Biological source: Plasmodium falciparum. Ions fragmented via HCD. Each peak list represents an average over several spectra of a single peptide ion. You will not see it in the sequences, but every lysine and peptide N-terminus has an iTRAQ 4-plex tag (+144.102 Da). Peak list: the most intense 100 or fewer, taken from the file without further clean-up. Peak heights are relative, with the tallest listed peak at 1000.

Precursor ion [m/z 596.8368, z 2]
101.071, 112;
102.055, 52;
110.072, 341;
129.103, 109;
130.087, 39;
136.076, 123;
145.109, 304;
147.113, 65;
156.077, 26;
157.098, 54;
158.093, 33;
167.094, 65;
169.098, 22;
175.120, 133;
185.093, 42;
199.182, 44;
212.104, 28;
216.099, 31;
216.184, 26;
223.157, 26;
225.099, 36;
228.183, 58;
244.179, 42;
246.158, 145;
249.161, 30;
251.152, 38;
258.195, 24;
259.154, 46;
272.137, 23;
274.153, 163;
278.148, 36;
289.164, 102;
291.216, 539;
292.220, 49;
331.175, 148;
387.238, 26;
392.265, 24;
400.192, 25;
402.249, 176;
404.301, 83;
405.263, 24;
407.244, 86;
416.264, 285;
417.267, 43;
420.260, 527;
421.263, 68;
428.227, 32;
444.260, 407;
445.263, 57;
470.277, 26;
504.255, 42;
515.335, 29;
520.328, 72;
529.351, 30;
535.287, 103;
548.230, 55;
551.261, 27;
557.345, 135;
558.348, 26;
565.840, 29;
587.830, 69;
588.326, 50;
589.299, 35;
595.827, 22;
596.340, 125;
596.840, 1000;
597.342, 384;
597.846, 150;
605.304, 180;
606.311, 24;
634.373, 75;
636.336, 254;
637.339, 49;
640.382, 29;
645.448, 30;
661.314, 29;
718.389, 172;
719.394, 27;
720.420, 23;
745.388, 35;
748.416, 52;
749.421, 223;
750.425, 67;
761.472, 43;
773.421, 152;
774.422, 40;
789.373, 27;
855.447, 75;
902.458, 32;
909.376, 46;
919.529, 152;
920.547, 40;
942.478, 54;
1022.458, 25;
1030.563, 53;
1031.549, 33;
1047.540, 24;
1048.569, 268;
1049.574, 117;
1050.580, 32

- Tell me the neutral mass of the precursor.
  1191.659 Da [(m/z − 1.00728) × 2].

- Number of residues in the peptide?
  Length: 8 residues.

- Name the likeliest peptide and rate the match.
  1. EGIITDEK [secure, 99%]

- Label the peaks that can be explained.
  102.055 [E immonium], 145.109 [intact tag], 246.158 [a1], 274.153 [b1], 291.216 [y1], 292.220 [y1 isotope], 331.175 [b2], 402.249 [y2-H2O], 416.264 [a3], 417.267 [a3 isotope], 420.260 [y2], 421.263 [y2 isotope], 444.260 [b3], 445.263 [b3 isotope], 529.351 [a4], 535.287 [y3], 557.345 [b4], 558.348 [b4 isotope], 587.830 [prec-H2O++], 588.326 [prec-H2O++ isotope], 596.840 [prec++], 597.342 [prec++ isotope], 597.846 [prec++ 2nd isotope], 636.336 [y4], 637.339 [y4 isotope], 640.382 [b5-H2O], 749.421 [y5], 750.425 [y5 isotope], 773.421 [b6], 774.422 [b6 isotope], 902.458 [b7], 919.529 [y7], 920.547 [y7 isotope]

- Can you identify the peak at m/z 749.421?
  It is y5 at m/z 749.421: the last 5 residues (ITDEK), charge 1+.

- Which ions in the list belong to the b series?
  b1, b2, b3, b4, b6 and b7.

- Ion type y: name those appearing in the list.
  y1, y2, y3, y4, y5 and y7.